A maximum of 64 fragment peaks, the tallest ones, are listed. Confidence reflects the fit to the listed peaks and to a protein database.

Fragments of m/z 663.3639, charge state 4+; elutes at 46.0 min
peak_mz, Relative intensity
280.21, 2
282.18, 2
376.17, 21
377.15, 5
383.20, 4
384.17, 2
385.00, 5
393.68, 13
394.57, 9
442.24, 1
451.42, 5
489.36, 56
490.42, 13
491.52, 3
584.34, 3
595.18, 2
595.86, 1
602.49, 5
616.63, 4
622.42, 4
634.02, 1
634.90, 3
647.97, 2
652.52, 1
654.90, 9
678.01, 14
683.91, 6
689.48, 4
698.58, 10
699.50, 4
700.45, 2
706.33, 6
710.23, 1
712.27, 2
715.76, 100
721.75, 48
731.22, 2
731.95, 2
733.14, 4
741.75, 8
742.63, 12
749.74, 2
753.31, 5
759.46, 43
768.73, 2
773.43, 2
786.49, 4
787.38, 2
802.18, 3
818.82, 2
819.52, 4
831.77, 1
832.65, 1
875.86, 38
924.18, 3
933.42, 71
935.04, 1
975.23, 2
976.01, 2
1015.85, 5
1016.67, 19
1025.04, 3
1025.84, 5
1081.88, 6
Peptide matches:
#1 (tmt)-DTQDIVHDLESPGIDPSIIK(tmt)	secure
Mods: a TMT 6/10/11-plex tag on the N-terminus and a TMT 6/10/11-plex tag on K20
Precursor mass error: -0.1 ppm
Matched intensity: 40%
Cleavages seen: 7 of 19
Precursor neutral mass: 2649.426 Da
Residues whose order the peaks leave open: D1-D4, I5-D8, L9-E10, S11-D15, P16-S17
Assignments: y1 (376.17) | y2 (489.36) | y3 (602.49) | y5 (786.49) | y5 2+ (393.68) | y12 2+ (749.74) | y16 3+ (654.90) | b10 2+ (698.58) | b15 2+ (933.42) | b17 2+ (1025.04) | y14 2+ or b14 2+ (875.86) | y1 isotope (377.15) | y2 isotope (490.42) | y5 isotope (787.38)

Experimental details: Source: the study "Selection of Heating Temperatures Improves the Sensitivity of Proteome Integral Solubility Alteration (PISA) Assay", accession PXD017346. The sample analysed here came from Homo sapiens. Recorded for this sample: material: cell line lysate. Digestion of the proteins employed trypsin. The mass spectrometer used was Orbitrap Fusion, with CID as the fragmentation method. Low-resolution MS/MS; allow 0.5 m/z on fragment masses.